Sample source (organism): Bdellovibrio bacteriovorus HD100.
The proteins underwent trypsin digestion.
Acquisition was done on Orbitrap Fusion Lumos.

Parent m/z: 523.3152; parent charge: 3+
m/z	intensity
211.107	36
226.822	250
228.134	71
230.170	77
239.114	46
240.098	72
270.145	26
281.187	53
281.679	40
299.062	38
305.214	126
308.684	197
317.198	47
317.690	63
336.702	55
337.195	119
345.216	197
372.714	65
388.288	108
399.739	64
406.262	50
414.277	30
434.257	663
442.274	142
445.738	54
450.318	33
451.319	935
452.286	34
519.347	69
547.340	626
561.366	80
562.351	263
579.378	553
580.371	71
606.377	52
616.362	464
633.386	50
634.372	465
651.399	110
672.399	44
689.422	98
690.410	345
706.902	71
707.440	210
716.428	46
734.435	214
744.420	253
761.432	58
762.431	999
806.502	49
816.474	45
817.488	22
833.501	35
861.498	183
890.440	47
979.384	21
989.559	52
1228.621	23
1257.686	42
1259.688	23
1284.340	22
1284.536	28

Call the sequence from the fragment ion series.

Charge 3+ and m/z 523.3152 put the neutral mass of the precursor at 1566.924 Da.

For the y series, read from the C-terminus and start from water plus a proton (19.018):
y1 451.319: +432.301 = K(+304.21)
y2 579.378: +128.059 = Q
y3 707.440: +128.062 = Q
y4 806.502: +99.062 = V
From the end of the y ladder to the whole peptide (MH+): 761.43 = a gap that this step does not resolve

b ladder, read from the N-terminal end, beginning with a proton (1.007):
b1 434.257: +433.250 = E with the terminal +304.21
b2 547.340: +113.083 = L/I
b3 634.372: +87.032 = S
b4 762.431: +128.059 = Q
b5 861.498: +99.067 = V
b6 989.559: +128.061 = Q
The last b ion falls 560.36 short of MH+ minus water, which corresponds to maybe K(+304.21) + Q; order not shown

Match: (+304.21)-ELSQVQQK(+304.21), calculated mass 1566.923 Da. The steps do not tell L from I, so the letters chosen there are not shown by the ladders.

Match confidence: 99%
Matched peaks: 451.32 is y1; 579.38 is y2; 707.44 is y3; 806.50 is y4; 434.26 is b1; 547.34 is b2; 634.37 is b3; 762.43 is b4; 861.50 is b5; 989.56 is b6; 561.37 is y2-H2O; 562.35 is y2-NH3; 281.68 is y2-NH3 2+; 689.42 is y3-H2O; 690.41 is y3-NH3; 616.36 is b3-H2O; 744.42 is b4-H2O; 406.26 is a1; 519.35 is a2; 606.38 is a3; 734.44 is a4; 833.50 is a5; 228.13 is QV internal; 305.21 is tag ion